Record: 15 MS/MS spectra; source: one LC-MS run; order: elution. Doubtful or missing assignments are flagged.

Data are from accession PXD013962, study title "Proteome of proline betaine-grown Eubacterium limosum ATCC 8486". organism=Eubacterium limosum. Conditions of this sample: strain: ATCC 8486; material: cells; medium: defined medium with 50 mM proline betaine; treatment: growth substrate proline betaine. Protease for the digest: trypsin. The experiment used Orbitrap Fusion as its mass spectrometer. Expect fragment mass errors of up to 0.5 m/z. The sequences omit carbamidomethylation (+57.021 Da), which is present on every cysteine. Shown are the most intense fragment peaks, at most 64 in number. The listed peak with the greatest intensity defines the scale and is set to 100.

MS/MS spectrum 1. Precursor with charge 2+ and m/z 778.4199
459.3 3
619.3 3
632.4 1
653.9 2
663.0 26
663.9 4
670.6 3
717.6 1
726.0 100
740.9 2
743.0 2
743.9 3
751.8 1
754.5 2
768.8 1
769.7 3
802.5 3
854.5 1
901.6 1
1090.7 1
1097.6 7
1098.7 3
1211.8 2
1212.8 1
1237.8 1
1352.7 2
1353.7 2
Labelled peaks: y6 at 632.4; y8 +GI at 802.5; y11 +PVV at 1097.6; y12 +N at 1211.8; y13(2+) +K at 670.6; b4 at 459.3; b7 +PVV at 754.5; b12 at 1237.8; b12(2+) at 619.3; b13 +N(deam) at 1352.7; y14-18(2+) at 726.0; parent-18(2+) at 769.7; y11 isotope at 1098.7; y12 isotope at 1212.8; b13 isotope at 1353.7
Assignment: SEKNPVVGIELAN(deam)GK (confidence 98%)
PTMs: deamidation on N13; Cleavages seen: 7 of 14; Observed mass: 1554.825 Da

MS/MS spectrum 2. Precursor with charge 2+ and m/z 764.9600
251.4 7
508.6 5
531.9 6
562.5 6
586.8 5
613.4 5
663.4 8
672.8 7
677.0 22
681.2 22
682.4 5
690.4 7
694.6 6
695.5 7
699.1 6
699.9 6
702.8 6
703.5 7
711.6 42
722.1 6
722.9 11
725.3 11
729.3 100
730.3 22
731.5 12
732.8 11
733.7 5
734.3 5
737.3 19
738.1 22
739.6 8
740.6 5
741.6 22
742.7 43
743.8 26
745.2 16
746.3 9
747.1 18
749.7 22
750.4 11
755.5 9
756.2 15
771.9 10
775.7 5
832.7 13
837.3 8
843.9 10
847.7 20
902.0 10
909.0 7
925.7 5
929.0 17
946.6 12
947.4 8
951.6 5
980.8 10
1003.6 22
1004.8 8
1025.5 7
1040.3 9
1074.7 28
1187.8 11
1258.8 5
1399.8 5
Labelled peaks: y9 at 847.7; y10 +V at 946.6; y11 +G at 1003.6; y12 +A at 1074.7; y13 +L at 1187.8; y15 +VL at 1399.8; b5-17 at 508.6; b7-18 at 663.4; parent-18(2+) at 755.5
Assignment: KVLLAGVGAVATTAEK as its M+1 isotope (confidence 99%)
PTMs: none; Cleavages seen: 6 of 15; Observed mass: 1527.905 Da (M+1 peak)

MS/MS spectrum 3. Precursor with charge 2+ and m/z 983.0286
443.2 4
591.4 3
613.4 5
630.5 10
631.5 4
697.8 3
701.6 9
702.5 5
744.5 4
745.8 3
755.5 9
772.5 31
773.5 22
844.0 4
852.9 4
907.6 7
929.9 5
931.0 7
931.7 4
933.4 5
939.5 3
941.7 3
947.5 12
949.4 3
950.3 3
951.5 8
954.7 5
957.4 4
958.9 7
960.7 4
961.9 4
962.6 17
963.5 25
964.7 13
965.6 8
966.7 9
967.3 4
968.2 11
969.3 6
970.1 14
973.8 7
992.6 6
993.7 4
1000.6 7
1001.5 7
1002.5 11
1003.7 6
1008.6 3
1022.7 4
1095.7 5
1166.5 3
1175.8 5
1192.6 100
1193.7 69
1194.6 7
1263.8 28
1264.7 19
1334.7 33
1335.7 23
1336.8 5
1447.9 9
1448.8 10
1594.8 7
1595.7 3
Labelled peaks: y5 at 591.4; y9 at 907.6; y10 +T at 1008.6; y11 +S at 1095.7; y12 +P at 1192.6; y13 +A at 1263.8; y14 +A at 1334.7; y15 +I at 1447.9; b5 at 630.5; b6 +A at 701.6; b7 +A at 772.5; b5-17 at 613.4; b7-17 at 755.5; parent-18(2+) at 973.8; b5 isotope at 631.5; b6 isotope at 702.5; y12 isotope at 1193.7; y13 isotope at 1264.7; y14 isotope at 1335.7; y15 isotope at 1448.8
Assignment: KLQFIAAPSTSGTASEVTR as its M+1 isotope (confidence 99%)
PTMs: none; Cleavages seen: 8 of 18; Observed mass: 1964.043 Da (M+1 peak)

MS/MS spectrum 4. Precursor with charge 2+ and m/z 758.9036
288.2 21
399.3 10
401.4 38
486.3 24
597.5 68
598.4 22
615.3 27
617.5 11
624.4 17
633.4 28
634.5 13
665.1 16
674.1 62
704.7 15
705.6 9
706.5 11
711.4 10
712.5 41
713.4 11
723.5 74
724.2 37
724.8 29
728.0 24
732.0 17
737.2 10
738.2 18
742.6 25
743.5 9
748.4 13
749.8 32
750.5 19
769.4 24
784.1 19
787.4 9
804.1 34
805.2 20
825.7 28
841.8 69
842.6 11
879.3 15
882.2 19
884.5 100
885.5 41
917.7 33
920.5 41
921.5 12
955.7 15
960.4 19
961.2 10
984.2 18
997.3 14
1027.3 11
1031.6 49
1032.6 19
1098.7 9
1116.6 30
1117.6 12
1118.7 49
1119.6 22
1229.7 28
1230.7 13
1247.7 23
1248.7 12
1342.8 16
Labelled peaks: y2 +IR at 288.2; y3 +I at 401.4; y5 +PV at 597.5; y6 +D at 712.5; y7 +G at 769.4; y8 +N(deam) at 884.5; y9 +F at 1031.6; y10 +S at 1118.7; y11 +E at 1247.7; y11(2+) at 624.4; y12(2+) +V at 674.1; y13(2+) +V at 723.5; b4 at 399.3; b5 +S at 486.3; b6 +F at 633.4; b7 +N(deam) at 748.4; b9 +GD at 920.5; b11 +PV at 1116.6; b12 +I at 1229.7; b13 +I at 1342.8; b6-18 at 615.3; b8-18 at 787.4; parent-18(2+) at 749.8; y5 isotope at 598.4; b6 isotope at 634.5; y6 isotope at 713.4; y8 isotope at 885.5; b9 isotope at 921.5; y9 isotope at 1032.6; b11 isotope at 1117.6; y10 isotope at 1119.6; y11 isotope at 1248.7
Assignment: AVVESFN(deam)GDPVIIR (confidence 99%)
PTMs: deamidation on N7; Cleavages seen: 12 of 13; Observed mass: 1515.793 Da

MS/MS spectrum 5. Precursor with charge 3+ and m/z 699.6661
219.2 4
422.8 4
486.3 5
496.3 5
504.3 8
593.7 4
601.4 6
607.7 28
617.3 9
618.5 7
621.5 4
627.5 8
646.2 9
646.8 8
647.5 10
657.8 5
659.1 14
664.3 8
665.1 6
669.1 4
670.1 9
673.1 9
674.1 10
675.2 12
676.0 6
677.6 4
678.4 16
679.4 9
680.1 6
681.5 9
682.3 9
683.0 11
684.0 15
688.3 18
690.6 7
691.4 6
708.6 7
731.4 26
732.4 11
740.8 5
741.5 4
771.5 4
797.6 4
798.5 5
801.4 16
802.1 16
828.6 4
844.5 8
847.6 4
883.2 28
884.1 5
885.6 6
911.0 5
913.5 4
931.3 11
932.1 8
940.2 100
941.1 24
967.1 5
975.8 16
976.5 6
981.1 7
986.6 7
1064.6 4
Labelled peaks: y5 at 617.3; y6 +N at 731.4; y7 +I at 844.5; y7(2+) at 422.8; y9 +GY at 1064.6; y11(2+) +HN(deam) at 659.1; y12(2+) +V at 708.6; y13(2+) +W at 801.4; y14(2+) +Y at 883.2; y15(2+) +N at 940.2; b2 +FA at 219.2; b4 +NY at 496.3; b10(2+) at 627.5; b11(2+) +I at 684.0; b12(2+) +N at 740.8; b13(2+) +I at 797.6; y4-18 at 486.3; b5-18 at 664.3; y4 or y8(2+) at 504.3; y16(2+) or b16(2+) at 975.8; y6 isotope at 732.4
Assignment: FANYWVHN(deam)GYININNEK (confidence 95%)
PTMs: deamidation on N8; Cleavages seen: 10 of 16; Observed mass: 2095.976 Da

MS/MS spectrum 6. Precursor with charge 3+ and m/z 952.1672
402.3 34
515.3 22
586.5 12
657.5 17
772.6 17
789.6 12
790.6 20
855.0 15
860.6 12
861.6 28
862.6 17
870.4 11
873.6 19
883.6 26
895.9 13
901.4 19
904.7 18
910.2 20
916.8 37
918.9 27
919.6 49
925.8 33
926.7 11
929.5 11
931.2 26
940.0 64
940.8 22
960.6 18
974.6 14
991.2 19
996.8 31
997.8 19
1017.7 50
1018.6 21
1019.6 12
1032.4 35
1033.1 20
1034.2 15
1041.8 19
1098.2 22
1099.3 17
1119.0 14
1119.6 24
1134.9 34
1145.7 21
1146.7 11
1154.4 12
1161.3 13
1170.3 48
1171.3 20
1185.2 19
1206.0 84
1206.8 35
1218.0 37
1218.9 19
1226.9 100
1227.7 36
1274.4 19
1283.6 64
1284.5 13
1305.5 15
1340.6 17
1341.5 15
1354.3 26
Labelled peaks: y3 +INR at 402.3; y4 +I at 515.3; y5 +A at 586.5; y6 +A at 657.5; y7 +D at 772.6; y8 +T at 873.6; y9 +S at 960.6; y10 +G at 1017.7; y12 +GA at 1145.7; y18(2+) at 901.4; y24(2+) at 1206.0; b16(2+) at 789.6; b17(2+) +M at 855.0; b18(2+) +G at 883.6; b19(2+) +A at 918.9; b21(2+) +GS at 991.2; b22(2+) +T at 1041.8; b24(2+) +DA at 1134.9; b25(2+) +A at 1170.3; b26(2+) +I at 1226.9; b27(2+) +I at 1283.6; b28(2+) +N at 1340.6; b19-18(2+) at 910.2; b27-18(2+) at 1274.4; y10 isotope at 1018.6; y12 isotope at 1146.7
Assignment: GALTTPGSNRPLAIIDMGAGSTDAAIINR as its M+1 isotope (confidence 98%)
PTMs: none; Cleavages seen: 15 of 28; Observed mass: 2853.480 Da (M+1 peak)

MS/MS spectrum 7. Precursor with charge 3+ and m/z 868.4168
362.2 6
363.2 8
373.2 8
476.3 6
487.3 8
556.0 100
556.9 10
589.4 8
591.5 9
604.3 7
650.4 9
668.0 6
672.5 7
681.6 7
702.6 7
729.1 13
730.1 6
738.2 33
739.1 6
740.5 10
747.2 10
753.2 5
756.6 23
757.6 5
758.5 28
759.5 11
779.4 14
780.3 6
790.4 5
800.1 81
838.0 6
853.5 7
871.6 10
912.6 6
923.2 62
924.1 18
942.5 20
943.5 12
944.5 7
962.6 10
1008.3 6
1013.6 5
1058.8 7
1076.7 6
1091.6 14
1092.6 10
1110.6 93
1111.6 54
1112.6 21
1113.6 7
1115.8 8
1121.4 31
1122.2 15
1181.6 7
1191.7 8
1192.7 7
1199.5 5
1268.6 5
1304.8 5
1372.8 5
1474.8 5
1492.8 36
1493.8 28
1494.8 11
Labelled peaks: y3 +PEK at 373.2; y4 +N at 487.3; y5 +Y at 650.4; y6 +E at 779.4; y7 +Y at 942.5; y8 +A at 1013.6; y9 +P at 1110.6; y9(2+) at 556.0; y10 +A at 1181.6; y10(2+) at 591.5; y11 +S at 1268.6; y13(2+) +NE at 756.6; y14(2+) +Y at 838.0; y16(2+) +IG at 923.2; y18(2+) +GL at 1008.3; y20(2+) +PE at 1121.4; b3 +TFL at 362.2; b7 at 758.5; b8 +I at 871.6; b10 +GY at 1091.6; b12(2+) +NE at 668.0; b14 +SA at 1492.8; b14(2+) at 747.2; b17(2+) +PAY at 912.6; b20(2+) +EYN at 1115.8; b7-18 at 740.5; b8-18 at 853.5; b14-18 at 1474.8; b14-18(2+) at 738.2; b7 isotope at 759.5; y6 isotope at 780.3; y7 isotope at 943.5; y9 isotope at 1111.6; b14 isotope at 1493.8
Assignment: TFLPEGLIGYNESAPAYEYNPEK as its M+1 isotope (confidence 99%)
PTMs: none; Cleavages seen: 15 of 22; Observed mass: 2602.229 Da (M+1 peak)

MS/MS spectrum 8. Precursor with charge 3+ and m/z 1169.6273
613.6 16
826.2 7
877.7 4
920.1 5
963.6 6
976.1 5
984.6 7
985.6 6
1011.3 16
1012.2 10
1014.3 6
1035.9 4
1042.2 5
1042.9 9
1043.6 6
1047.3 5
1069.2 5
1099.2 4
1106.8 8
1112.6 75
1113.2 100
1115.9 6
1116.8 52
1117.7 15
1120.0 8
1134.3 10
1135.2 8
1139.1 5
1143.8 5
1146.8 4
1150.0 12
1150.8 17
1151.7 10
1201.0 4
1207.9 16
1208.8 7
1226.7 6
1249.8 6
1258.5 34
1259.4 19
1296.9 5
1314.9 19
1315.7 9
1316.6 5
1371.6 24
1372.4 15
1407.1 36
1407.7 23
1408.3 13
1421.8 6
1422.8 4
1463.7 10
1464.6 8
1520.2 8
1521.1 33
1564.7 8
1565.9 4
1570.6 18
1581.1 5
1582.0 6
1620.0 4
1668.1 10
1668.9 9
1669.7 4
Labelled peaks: y11 at 1226.7; y18(2+) at 976.1; y20(2+) +DA at 1069.2; y21(2+) +Y at 1150.8; y22(2+) +D at 1207.9; y23(2+) +T at 1258.5; y24(2+) +I at 1314.9; y25(2+) +L at 1371.6; y26(2+) +A at 1407.1; y27(2+) +I at 1463.7; y28(2+) +N at 1521.1; y29(2+) +V at 1570.6; y30(2+) +V at 1620.0; y31(3+) +P at 1112.6; b9 at 877.7; y13-17 at 1421.8; y13-17 isotope at 1422.8
Assignment: GIPVVNIALITDYDAGLEGRPDIKPVQ(deam)AEDVAR as its M+1 isotope (confidence 90%)
PTMs: deamidation on Q27; Cleavages seen: 14 of 32; Observed mass: 3505.860 Da (M+1 peak)

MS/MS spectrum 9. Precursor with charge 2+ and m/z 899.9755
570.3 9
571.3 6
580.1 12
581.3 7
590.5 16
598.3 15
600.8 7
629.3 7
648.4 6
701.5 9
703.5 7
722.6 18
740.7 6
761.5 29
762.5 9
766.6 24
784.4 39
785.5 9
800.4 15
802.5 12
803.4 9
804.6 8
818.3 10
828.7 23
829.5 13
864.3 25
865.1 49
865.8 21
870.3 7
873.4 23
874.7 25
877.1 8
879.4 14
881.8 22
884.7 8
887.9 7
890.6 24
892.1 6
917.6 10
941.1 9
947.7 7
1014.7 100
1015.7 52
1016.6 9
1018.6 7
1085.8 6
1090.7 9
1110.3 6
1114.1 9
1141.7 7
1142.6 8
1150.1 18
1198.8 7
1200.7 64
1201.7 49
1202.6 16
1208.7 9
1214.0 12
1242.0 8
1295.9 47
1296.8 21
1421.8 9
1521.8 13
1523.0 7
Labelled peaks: y5 at 590.5; y6 +I at 703.5; y8 +IT at 917.6; y9 +P at 1014.7; y10 +W at 1200.7; y13 +TGY at 1521.8; y13(2+) at 761.5; y14(2+) +L at 818.3; b5 at 598.3; b6 +W at 784.4; b10 at 1208.7; b11 +S at 1295.9; b6-18 at 766.6; a5 at 570.3; parent-18(2+) at 890.6; b6 isotope at 785.5; y9 isotope at 1015.7; y10 isotope at 1201.7; b11 isotope at 1296.8
Assignment: YLTGYWPITISEINK as its M+1 isotope (confidence 99%)
PTMs: none; Cleavages seen: 8 of 14; Observed mass: 1797.936 Da (M+1 peak)

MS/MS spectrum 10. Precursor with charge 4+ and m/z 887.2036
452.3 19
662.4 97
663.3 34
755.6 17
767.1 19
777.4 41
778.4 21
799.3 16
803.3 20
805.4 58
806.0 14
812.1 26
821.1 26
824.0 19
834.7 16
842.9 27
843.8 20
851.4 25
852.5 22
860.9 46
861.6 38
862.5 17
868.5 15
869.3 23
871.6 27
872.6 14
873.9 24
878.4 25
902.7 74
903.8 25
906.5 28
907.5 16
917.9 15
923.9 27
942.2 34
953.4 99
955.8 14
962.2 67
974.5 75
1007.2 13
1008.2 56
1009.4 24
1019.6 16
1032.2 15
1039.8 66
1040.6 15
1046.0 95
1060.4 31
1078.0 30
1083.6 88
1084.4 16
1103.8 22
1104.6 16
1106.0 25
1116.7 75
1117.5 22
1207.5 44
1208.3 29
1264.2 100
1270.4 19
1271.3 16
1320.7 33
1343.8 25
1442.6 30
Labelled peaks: y4 at 452.3; y6 +PI at 662.4; y7 +D at 777.4; y8 +E at 906.5; y9 +L at 1019.6; y16(2+) at 902.7; y17(2+) +T at 953.4; y19(2+) +TL at 1060.4; y20(2+) +S at 1103.8; y23(2+) +GEF at 1270.4; y24(2+) +F at 1343.8; y25(3+) +H at 942.2; y26(3+) +P at 974.5; y27(3+) +T at 1008.2; y29(3+) +IL at 1083.6; y30(3+) +V at 1116.7; b15(2+) at 821.1; b16(2+) +T at 871.6; b19(2+) +GVD at 1007.2; b22(2+) +RED at 1207.5; b22(3+) at 805.4; b23(3+) +I at 842.9; b24(2+) +L at 1320.7; b26(2+) +ED at 1442.6; b26(3+) at 962.2; b28(3+) +PI at 1032.2; y13(2+) or b21(3+) at 767.1; y6 isotope at 663.3; y7 isotope at 778.4; y8 isotope at 907.5
Assignment: TPVILTPHFGEFSTLTGVDREDILEDPIGYGR as its M+1 isotope (confidence 99%)
PTMs: none; Cleavages seen: 18 of 31; Observed mass: 3544.785 Da (M+1 peak)

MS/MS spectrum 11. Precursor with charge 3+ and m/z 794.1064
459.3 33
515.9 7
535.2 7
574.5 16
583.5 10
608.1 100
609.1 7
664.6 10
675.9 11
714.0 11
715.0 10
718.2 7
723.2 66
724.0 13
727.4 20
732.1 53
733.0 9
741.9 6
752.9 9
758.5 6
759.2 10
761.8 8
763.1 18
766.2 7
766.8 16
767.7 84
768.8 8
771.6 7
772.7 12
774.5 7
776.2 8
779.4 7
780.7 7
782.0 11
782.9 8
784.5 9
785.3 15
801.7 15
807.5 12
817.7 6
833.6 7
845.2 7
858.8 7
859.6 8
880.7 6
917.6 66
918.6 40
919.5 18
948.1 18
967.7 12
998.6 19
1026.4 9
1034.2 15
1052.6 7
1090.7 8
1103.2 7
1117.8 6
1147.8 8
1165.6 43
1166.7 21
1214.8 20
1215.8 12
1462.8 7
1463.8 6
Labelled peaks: y8 at 917.6; y8(2+) at 459.3; y9(2+) +L at 515.9; y10 +S at 1117.8; y11 +P at 1214.8; y11(2+) at 608.1; y12(2+) +L at 664.6; y19(2+) at 1026.4; y20(3+) +Q at 727.4; b10 at 1052.6; b11 +L at 1165.6; b11(2+) at 583.5; b14 +PSL at 1462.8; b14(2+) at 732.1; b15(2+) +P at 780.7; b18(2+) +QFV at 967.7; b21(2+) +SLA at 1103.2; b11-18(2+) at 574.5; b14-18(2+) at 723.2; b15-18(2+) at 771.6; y8 isotope at 918.6; b11 isotope at 1166.7; y11 isotope at 1215.8; b14 isotope at 1463.8
Assignment: SLQGETVHISLPSLPQFVSLAR as its M+1 isotope (confidence 90%)
PTMs: none; Cleavages seen: 10 of 21; Observed mass: 2379.297 Da (M+1 peak)

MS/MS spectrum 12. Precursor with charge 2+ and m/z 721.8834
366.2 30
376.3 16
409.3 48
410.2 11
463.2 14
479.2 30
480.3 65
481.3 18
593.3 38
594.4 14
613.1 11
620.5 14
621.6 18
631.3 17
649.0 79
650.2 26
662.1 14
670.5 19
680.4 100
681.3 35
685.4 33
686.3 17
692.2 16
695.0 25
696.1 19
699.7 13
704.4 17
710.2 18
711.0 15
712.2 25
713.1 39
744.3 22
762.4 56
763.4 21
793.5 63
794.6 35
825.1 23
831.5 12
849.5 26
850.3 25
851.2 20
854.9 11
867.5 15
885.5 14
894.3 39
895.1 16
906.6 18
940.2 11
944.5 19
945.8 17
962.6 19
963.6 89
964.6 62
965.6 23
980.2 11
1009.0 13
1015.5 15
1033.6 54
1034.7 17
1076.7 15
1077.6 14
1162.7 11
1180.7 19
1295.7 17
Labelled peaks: y3 +FDK at 409.3; y4 +A at 480.3; y5 +L at 593.3; y6 +S at 680.4; y7 +L at 793.5; y8 +L at 906.6; y9 +G at 963.6; y10 +L at 1076.7; y11(2+) +Y at 620.5; b3 +SDY at 366.2; b4 +L at 479.2; b7 +GLL at 762.4; b8 +S at 849.5; b9 +L at 962.6; b10 +A at 1033.6; b11 +F at 1180.7; b12 +D at 1295.7; y4-17 at 463.2; b6-18 at 631.3; b8-18 at 831.5; b9-18 at 944.5; b10-18 at 1015.5; b11-18 at 1162.7; y3 isotope at 410.2; y4 isotope at 481.3; y5 isotope at 594.4; y6 isotope at 681.3; b7 isotope at 763.4; y7 isotope at 794.6; y9 isotope at 964.6; b10 isotope at 1034.7
Assignment: SDYLGLLSLAFDK as its M+1 isotope (confidence 99%)
PTMs: none; Cleavages seen: 11 of 12; Observed mass: 1441.752 Da (M+1 peak)

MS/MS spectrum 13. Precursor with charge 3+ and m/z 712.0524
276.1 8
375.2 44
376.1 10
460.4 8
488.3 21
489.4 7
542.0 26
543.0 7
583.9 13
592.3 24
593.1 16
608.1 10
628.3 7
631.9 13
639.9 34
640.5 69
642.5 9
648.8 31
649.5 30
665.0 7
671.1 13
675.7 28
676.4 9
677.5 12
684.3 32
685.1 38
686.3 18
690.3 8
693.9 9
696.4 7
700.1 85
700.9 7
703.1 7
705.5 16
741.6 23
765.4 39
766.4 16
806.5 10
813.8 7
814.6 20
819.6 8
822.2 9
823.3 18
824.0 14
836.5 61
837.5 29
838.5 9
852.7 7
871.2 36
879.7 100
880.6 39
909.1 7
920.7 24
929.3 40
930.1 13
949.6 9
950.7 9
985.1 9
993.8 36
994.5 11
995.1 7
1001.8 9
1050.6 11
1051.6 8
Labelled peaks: y2 +EK at 276.1; y3 +V at 375.2; y4 +L at 488.3; y6 +NY at 765.4; y7 +A at 836.5; y8 +I at 949.6; y9 +T at 1050.6; b8 at 806.5; b9(2+) +L at 460.4; b10(2+) +Y at 542.0; b11(2+) +T at 592.3; b12(2+) +I at 648.8; b13(2+) +A at 684.3; b14(2+) +N at 741.6; b15(2+) +Y at 823.3; b16(2+) +L at 879.7; b17(2+) +V at 929.3; b18(2+) +E at 993.8; b12-18(2+) at 639.9; parent-18(3+) at 705.5; y3 isotope at 376.1; y4 isotope at 489.4; y6 isotope at 766.4; y7 isotope at 837.5; y9 isotope at 1051.6
Assignment: QVHAAADLLYTIANYLVEK as its M+2 isotope (confidence 99%)
PTMs: none; Cleavages seen: 11 of 18; Observed mass: 2133.135 Da (M+2 peak)

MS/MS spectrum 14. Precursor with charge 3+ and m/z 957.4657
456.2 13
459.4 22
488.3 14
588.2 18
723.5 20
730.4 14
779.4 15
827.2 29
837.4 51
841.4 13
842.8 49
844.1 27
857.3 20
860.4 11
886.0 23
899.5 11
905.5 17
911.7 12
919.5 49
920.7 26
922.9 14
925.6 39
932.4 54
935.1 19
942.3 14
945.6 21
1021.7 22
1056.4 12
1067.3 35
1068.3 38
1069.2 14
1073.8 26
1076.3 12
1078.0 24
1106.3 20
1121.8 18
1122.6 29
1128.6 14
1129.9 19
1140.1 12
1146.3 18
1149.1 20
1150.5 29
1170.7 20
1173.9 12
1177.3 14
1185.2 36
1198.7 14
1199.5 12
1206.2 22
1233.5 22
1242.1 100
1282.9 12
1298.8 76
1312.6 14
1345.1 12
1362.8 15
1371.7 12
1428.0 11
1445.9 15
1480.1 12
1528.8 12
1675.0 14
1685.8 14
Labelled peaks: y4 at 459.4; y5 +E at 588.2; y9 at 1073.8; y13(2+) at 779.4; y14(2+) +D at 837.4; y19(2+) at 1129.9; b7 at 857.3; b10 +VNQ at 1198.7; b14(2+) at 842.8; b15(2+) +L at 899.5; b21(2+) at 1242.1; b22(2+) +L at 1298.8; b23(2+) +Q at 1362.8; b10 isotope at 1199.5
Assignment: IQ(deam)EIQDEVNQDIEELNEELEALQK (confidence 20%); or IQEIQDEVN(deam)QDIEELNEELEALQK (confidence 20%); or IQEIQ(deam)DEVNQDIEELNEELEALQK (confidence 20%); or IQEIQDEVNQ(deam)DIEELNEELEALQK (confidence 15%)
The doubt is over which residue is modified.
Observed mass: 2869.375 Da

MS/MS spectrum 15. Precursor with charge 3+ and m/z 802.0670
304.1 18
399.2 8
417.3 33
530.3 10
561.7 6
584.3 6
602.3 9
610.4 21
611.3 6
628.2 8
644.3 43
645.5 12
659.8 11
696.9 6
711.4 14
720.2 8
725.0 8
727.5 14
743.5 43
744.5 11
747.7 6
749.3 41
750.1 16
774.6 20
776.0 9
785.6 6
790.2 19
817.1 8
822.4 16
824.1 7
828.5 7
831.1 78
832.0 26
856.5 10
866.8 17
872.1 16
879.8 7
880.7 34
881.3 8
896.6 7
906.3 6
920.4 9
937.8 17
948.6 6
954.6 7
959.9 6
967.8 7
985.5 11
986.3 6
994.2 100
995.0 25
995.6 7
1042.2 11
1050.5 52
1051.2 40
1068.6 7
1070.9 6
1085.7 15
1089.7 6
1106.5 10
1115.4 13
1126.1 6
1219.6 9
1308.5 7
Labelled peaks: y2 +ER at 304.1; y3 +I at 417.3; y4 +I at 530.3; y5 +N at 644.3; y6 +V at 743.5; y7 +L at 856.5; y9 +DN at 1085.7; b7 at 828.5; b10 +EYV at 1219.6; b10(2+) at 610.4; b11(2+) +V at 659.8; b13(2+) +DN at 774.6; b14(2+) +L at 831.1; b15(2+) +V at 880.7; b16(2+) +N at 937.8; b17(2+) +I at 994.2; b18(2+) +I at 1050.5; b19(2+) +E at 1115.4; y3-18 at 399.2; y9-17 at 1068.6; y5 isotope at 645.5; y6 isotope at 744.5
Assignment: HTTMEDIEYVVDNLVNIIER as its M+1 isotope (confidence 99%)
PTMs: none; Cleavages seen: 10 of 19; Observed mass: 2403.179 Da (M+1 peak)